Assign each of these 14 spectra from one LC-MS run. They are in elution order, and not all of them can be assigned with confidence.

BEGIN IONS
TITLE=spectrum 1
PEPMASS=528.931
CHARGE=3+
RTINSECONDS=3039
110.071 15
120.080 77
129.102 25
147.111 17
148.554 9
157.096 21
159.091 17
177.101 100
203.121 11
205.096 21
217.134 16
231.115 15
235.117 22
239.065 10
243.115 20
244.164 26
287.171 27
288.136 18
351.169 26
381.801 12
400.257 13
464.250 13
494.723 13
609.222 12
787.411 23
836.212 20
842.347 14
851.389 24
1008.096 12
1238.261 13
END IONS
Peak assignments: 147.111 -> y1 +K, 244.164 -> y2 +P, 851.389 -> y6, 494.723 -> y7^2+ +H, 157.096 -> b2 +VG, 129.102 -> a2, 288.136 -> GVM internal, 110.071 -> Imm-H, 120.080 -> Imm-F
Candidate peptides: {"VGVMIPHFC(+57.02)YHPK": "90%"}
Calculated mass: 1583.7741 Da
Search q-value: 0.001
Protein: NADH-quinone oxidoreductase (nuoG, A0A0K2G7Z6)

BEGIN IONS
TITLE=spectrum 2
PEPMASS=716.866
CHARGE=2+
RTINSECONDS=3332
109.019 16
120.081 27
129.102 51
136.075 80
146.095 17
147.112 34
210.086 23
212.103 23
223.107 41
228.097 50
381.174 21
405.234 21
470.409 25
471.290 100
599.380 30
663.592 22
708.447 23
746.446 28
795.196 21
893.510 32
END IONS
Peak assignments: 147.112 -> y1 +K, 471.290 -> y4 +PNL, 599.380 -> y5 +K, 746.446 -> y6 +F, 893.510 -> y7 +F, 129.102 -> y1-H2O, 228.097 -> b3-H2O, 120.081 -> Imm-F, 136.075 -> Imm-Y
Candidate peptides: {"ASSYMFFKPNLK": "90%"}
Calculated mass: 1431.7221 Da
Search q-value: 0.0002
Protein: Lipoprotein (NITMOv2_2289, A0A0K2GCM1)

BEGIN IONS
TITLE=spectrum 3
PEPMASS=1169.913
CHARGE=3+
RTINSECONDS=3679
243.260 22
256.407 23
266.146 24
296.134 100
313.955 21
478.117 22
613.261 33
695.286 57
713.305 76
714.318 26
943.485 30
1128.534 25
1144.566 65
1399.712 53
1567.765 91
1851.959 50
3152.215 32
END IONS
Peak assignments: no assignments
Candidate peptides: not identified

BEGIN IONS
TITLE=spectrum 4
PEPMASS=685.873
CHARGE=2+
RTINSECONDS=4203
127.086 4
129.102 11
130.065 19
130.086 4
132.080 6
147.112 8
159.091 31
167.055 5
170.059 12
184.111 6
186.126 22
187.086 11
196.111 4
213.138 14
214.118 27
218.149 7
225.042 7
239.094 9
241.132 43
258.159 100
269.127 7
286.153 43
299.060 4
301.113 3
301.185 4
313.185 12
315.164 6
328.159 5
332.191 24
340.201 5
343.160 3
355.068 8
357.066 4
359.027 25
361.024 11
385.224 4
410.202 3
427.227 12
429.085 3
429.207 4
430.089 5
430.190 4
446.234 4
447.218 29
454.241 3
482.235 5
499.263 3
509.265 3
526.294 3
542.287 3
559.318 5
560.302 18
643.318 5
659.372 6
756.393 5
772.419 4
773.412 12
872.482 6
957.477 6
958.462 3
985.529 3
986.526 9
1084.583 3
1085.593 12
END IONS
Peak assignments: no assignments
Candidate peptides: no confident match

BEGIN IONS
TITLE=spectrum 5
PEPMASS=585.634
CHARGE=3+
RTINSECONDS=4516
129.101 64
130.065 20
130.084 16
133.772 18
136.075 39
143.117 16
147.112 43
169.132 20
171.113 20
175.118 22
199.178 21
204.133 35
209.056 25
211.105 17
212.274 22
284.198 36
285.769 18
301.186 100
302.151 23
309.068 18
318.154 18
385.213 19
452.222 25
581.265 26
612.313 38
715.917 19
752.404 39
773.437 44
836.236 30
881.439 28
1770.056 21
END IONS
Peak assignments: 147.112 -> y1 +K, 204.133 -> y2 +G, 301.186 -> y3 +P, 752.404 -> y7, 881.439 -> y8 +E, 129.101 -> y1-H2O, 130.084 -> y1-NH3, 612.313 -> b6-H2O, 302.151 -> IMG internal, 452.222 -> SNLH internal
Candidate peptides: {"QSIMGLMLESNLHPGK": "90%"}
Calculated mass: 1753.8855 Da
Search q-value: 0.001
Protein: Phospho-2-dehydro-3-deoxyheptonate aldolase (aroF, A0A0K2GFW6)

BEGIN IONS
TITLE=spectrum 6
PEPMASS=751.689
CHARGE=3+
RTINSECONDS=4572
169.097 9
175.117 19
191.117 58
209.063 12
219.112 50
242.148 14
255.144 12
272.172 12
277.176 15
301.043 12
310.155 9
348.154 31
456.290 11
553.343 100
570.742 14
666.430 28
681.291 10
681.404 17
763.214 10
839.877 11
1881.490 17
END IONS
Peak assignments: no assignments
Candidate peptides: unidentified

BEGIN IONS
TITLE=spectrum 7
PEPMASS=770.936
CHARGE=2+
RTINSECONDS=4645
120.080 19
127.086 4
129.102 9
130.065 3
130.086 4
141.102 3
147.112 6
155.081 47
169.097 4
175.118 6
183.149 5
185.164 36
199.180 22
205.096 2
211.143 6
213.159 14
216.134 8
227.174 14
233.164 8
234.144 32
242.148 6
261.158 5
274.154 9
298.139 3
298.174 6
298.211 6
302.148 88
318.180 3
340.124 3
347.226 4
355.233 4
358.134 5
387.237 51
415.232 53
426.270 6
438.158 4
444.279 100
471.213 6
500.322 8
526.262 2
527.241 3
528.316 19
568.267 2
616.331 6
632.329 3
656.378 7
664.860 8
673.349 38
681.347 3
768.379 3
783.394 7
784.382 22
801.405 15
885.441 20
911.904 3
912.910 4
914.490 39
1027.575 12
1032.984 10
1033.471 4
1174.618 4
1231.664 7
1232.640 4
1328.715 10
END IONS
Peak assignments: 147.112 -> y1 +K, 234.144 -> y2 +S, 347.226 -> y3 +L, 444.279 -> y4 +P, 616.331 -> y6 +GD, 673.349 -> y7 +G, 801.405 -> y8 +Q, 914.490 -> y9 +I, 1027.575 -> y10 +I, 1231.664 -> y12 +GF, 1328.715 -> y13 +P, 664.860 -> y13^2+, 213.159 -> b2 +IV, 129.102 -> y1-H2O, 130.086 -> y1-NH3, 216.134 -> y2-H2O, 426.270 -> y4-H2O, 783.394 -> y8-H2O, 784.382 -> y8-NH3, 185.164 -> a2, 127.086 -> PG-CO internal, 155.081 -> PG internal, 183.149 -> PL-CO internal, 199.180 -> II-CO internal, 205.096 -> GF internal, 211.143 -> PL internal, 227.174 -> II internal, 233.164 -> FI-CO internal, 242.148 -> IQ internal, 261.158 -> FI internal, 298.174 -> PLS internal, 302.148 -> PGF internal, 318.180 -> GFI internal, 355.233 -> IIQ internal, 358.134 -> QGGD internal, 415.232 -> PGFI internal, 528.316 -> PGFII internal, 120.080 -> Imm-F
Candidate peptides: {"IVPGFIIQGGDPLSK": "99%"}
Calculated mass: 1539.8661 Da
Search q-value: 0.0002
Protein: Peptidyl-prolyl cis-trans isomerase (ppiC, A0A0K2GG93)

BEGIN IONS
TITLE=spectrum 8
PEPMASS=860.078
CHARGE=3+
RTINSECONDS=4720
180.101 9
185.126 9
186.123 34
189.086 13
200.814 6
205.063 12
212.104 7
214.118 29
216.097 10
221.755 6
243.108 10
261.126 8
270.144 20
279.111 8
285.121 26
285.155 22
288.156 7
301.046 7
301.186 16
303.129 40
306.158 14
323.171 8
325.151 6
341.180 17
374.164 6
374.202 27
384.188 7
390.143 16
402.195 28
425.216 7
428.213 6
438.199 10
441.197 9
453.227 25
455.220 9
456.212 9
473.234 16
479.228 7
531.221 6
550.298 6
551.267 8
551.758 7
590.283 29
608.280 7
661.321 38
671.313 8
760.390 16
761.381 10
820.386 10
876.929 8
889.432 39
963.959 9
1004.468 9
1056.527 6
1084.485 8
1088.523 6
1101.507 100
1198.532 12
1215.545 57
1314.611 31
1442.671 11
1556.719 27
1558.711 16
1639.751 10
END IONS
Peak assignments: no assignments
Candidate peptides: no peptide assigned

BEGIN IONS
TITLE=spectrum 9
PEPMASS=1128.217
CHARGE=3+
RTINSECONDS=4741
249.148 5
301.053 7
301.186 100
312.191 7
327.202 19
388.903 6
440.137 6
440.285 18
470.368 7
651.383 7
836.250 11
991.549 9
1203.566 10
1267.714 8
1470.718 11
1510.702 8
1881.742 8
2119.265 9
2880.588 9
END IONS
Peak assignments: 301.186 -> y3 +PGK, 1203.566 -> y10, 312.191 -> b3 +LPT, 440.285 -> b4 +K, 651.383 -> b6 +PN, 991.549 -> b10, 1267.714 -> b12 +YI, 327.202 -> PTK internal
Candidate peptides: {"LPTKPNPSGVYIM(+15.99)FEGTPYAHLM(+15.99)VYQDPGK": "60%", "another sequence or form": "40%"}

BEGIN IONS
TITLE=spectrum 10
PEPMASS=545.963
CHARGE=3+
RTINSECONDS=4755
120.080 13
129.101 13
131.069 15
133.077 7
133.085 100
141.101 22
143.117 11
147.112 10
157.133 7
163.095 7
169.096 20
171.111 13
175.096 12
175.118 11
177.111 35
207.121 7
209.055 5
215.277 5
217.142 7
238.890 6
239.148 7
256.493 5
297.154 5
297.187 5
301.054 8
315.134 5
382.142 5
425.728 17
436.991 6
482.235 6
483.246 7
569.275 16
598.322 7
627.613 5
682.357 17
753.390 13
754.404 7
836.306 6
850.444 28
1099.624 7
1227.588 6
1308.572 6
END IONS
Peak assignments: 147.112 -> y1 +K, 482.235 -> y4 +GFM, 569.275 -> y5 +S, 682.357 -> y6 +L, 753.390 -> y7 +A, 850.444 -> y8 +P, 425.728 -> y8^2+, 171.111 -> b2 +VA, 129.101 -> y1-H2O, 131.069 -> y2-NH3^2+, 598.322 -> b7-H2O, 143.117 -> a2, 120.080 -> Imm-F
Candidate peptides: {"VAISTSGVAPALSGFMK": "90%"}
Calculated mass: 1634.8702 Da
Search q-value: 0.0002
Protein: precorrin-2 dehydrogenase (NITMOv2_1745, A0A0K2GB39)

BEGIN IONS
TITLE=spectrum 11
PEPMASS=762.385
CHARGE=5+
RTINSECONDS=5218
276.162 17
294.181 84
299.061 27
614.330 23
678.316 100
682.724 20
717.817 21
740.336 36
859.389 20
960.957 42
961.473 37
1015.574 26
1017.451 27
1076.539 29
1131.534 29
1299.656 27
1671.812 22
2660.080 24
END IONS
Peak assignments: no assignments
Candidate peptides: unknown

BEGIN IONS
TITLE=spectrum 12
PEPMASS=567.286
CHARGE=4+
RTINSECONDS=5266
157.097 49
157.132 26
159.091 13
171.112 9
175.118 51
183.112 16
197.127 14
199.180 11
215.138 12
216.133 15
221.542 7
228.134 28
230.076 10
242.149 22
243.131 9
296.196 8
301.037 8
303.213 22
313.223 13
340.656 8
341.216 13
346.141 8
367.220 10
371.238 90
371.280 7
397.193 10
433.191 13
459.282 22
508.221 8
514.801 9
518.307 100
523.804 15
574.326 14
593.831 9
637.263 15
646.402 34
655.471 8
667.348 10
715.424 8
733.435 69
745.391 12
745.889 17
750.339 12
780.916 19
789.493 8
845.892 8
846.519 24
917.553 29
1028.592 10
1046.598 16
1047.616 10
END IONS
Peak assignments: no assignments
Candidate peptides: unidentified

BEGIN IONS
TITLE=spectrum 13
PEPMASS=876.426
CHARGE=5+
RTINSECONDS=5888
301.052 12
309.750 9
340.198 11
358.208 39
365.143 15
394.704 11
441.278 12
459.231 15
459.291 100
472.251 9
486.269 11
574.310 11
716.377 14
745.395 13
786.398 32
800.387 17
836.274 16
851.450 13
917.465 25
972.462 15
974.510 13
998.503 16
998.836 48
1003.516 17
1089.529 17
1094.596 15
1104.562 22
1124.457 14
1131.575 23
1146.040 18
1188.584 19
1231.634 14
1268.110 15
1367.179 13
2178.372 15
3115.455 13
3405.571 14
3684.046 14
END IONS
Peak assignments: no assignments
Candidate peptides: none found

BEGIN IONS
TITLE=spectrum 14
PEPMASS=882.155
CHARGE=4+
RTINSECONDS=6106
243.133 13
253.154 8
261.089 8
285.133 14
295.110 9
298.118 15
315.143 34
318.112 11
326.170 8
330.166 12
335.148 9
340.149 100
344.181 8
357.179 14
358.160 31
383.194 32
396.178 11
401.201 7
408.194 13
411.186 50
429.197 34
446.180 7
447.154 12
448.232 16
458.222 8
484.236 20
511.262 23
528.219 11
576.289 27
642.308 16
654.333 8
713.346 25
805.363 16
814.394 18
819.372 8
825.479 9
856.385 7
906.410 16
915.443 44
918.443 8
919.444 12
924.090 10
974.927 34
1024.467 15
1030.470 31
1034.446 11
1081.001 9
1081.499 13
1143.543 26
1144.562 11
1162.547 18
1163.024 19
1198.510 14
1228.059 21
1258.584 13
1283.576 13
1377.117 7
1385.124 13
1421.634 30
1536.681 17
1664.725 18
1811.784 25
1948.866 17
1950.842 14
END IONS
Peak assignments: 335.148 -> y2 +C(+57.02)R, 448.232 -> y3 +I, 576.289 -> y4 +Q, 713.346 -> y5 +H, 357.179 -> y5^2+, 814.394 -> y6 +T, 915.443 -> y7 +T, 458.222 -> y7^2+, 1030.470 -> y8 +D, 1143.543 -> y9 +L, 1258.584 -> y10 +D, 1421.634 -> y11 +Y, 1536.681 -> y12 +D, 1664.725 -> y13 +Q, 1811.784 -> y14 +F, 906.410 -> y14^2+, 1948.866 -> y15 +H, 974.927 -> y15^2+, 1024.467 -> y16^2+ +V, 1081.001 -> y17^2+ +L, 1162.547 -> y18^2+ +Y, 1228.059 -> y19^2+ +M, 1385.124 -> y21^2+ +WQ, 243.133 -> b2 +EI, 358.160 -> b3 +D, 429.197 -> b4 +A, 1283.576 -> y20-NH3^2+, 340.149 -> b3-H2O, 411.186 -> b4-H2O, 330.166 -> a3, 401.201 -> a4, 285.133 -> HF internal, 295.110 -> MY internal, 315.143 -> WQ internal, 318.112 -> DAM internal, 408.194 -> MYL internal, 446.180 -> WQM internal, 511.262 -> PVWQ internal, 528.219 -> HFQD internal, 642.308 -> PVWQM internal, 805.363 -> PVWQMY internal, 1081.499 -> y17^2+ isotope
Candidate peptides: {"EIDAMPVWQMYLVHFQDYDLDTTHQIC(+57.02)R selected as M+1": "90%"}
Calculated mass: 3523.5999 Da

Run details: The material is from Nitrospira moscoviensis. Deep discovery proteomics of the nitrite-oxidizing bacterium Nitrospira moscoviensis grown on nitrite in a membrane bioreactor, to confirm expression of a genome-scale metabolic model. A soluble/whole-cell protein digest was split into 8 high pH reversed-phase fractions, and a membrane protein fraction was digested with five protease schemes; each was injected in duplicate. Experimental condition: run type: fraction series; strain: M-1; genome: NZ_CP011801.1; material: cells; medium: NOB mineral salts medium with nitrite; setting: membrane bioreactor, steady state; extract: soluble protein fraction, high pH reversed-phase fractionated; fraction: high pH fraction 7. Digested with trypsin. MS/MS acquired on Q Exactive.